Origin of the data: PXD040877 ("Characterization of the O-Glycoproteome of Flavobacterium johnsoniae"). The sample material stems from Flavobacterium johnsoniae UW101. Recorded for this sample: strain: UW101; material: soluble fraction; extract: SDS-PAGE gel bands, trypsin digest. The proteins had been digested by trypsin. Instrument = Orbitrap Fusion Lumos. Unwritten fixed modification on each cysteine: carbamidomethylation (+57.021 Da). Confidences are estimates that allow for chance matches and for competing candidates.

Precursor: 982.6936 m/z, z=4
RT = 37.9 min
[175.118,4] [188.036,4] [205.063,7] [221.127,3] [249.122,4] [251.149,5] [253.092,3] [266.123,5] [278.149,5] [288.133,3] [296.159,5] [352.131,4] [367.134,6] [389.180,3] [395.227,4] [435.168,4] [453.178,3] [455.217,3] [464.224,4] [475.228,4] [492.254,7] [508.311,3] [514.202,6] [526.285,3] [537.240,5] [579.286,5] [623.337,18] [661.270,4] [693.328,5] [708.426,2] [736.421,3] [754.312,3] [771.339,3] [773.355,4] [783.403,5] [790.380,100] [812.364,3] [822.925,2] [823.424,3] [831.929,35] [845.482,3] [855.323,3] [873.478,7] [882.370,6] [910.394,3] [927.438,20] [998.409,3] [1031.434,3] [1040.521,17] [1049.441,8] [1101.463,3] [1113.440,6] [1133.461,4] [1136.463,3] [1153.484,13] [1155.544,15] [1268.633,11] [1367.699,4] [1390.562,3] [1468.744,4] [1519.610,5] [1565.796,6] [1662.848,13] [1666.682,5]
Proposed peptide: GM(ox)FTFFGGHDPEDFQHQVGDPPTVLDLHPNSPGYR (almost certain, 99%)
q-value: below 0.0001
From protein: Asparagine synthetase B (Fjoh_0035, A5FNZ7)
Protein's organism: Flavobacterium johnsoniae
Peak labels:
[175.118,4] [y1+] [188.036,4] [?] [205.063,7] [b2+] [221.127,3] [int FT-CO] [249.122,4] [int FT] [251.149,5] [int LH] [253.092,3] [int HD] [266.123,5] [int QH] [278.149,5] [int PPT-H2O] [288.133,3] [b3-CH4SO+] [296.159,5] [int PPT] [352.131,4] [b3+] [367.134,6] [int GGHD] [389.180,3] [b4-CH4SO+] [395.227,4] [int PPTV] [435.168,4] [b4-H2O+] [453.178,3] [b4+] [455.217,3] [y8-H2O++] [464.224,4] [y8++] [475.228,4] [y4-NH3+] [492.254,7] [y4+] [508.311,3] [int PPTVL] [514.202,6] [?] [526.285,3] [int PTVLD] [537.240,5] [?] [579.286,5] [y5+] [623.337,18] [int PPTVLD] [661.270,4] [b12-H2O++] [693.328,5] [y6+] [708.426,2] [?] [736.421,3] [?] [754.312,3] [int PEDFQH] [771.339,3] [?] [773.355,4] [y7-NH3+] [783.403,5] [y14++] [790.380,100] [y7+] [812.364,3] [?] [822.925,2] [y15-H2O++] [823.424,3] [y15-H2O++ isotope] [831.929,35] [y15++] [845.482,3] [?] [855.323,3] [?] [873.478,7] [?] [882.370,6] [?] [910.394,3] [?] [927.438,20] [y8+] [998.409,3] [b9+] [1031.434,3] [?] [1040.521,17] [y9+] [1049.441,8] [b10-CH4SO+] [1101.463,3] [?] [1113.440,6] [b10+] [1133.461,4] [b20++] [1136.463,3] [?] [1153.484,13] [?] [1155.544,15] [y10+] [1268.633,11] [y11+] [1367.699,4] [y12+] [1390.562,3] [b13-CH4SO+] [1468.744,4] [y13+] [1519.610,5] [?] [1565.796,6] [y14+] [1662.848,13] [y15+] [1666.682,5] [?]